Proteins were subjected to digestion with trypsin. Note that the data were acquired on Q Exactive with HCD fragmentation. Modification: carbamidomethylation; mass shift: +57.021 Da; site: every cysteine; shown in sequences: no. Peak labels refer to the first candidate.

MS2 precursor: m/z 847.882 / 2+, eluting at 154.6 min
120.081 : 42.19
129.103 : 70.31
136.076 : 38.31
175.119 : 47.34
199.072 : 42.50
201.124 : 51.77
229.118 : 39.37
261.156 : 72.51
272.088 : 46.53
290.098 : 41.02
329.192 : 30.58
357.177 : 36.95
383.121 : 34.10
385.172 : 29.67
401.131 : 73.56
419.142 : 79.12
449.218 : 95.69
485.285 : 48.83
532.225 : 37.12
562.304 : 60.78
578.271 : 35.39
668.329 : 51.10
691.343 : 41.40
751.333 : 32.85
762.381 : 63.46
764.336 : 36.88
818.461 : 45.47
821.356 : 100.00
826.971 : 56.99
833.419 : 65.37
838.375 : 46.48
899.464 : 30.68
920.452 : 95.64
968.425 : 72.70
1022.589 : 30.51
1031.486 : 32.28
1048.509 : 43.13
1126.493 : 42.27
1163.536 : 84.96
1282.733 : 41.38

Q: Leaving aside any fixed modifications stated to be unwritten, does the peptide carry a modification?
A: Yes: acetylation on the N-terminus.

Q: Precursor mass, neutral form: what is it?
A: 1693.749 Da, from (m/z − 1.00728) × 2.

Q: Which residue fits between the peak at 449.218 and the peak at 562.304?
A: Gap: 113.086 | Match: leucine or isoleucine (L/I) | Residue mass: 113.084

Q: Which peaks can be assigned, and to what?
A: y3 = 261.156, y5 = 449.218, y6 = 562.304, y7 = 691.343, y8 = 762.381, y9 = 833.419, y10 = 920.452, y11 = 1048.509, y12 = 1163.536, b4 = 419.142, b5 = 532.225, y1-18 = 129.103, y11-17 = 1031.486, b2-18 = 199.072, b4-18 = 401.131, internal DL-28 = 201.124, internal DL = 229.118, internal SSD-18 = 272.088, internal SSD = 290.098, internal LDQ = 357.177

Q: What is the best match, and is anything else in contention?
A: {"[+42.0106]-SSSDLDQSAAELGMGGK": 0.99}

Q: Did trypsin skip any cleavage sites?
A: Zero missed sites.

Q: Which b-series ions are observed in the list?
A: b4 and b5.

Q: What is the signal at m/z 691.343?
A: Assignment for m/z 691.343: y7, i.e. the last 7 residues (ELGMGGK), charge 1+.

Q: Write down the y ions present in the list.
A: y3, y5, y6, y7, y8, y9, y10, y11 and y12.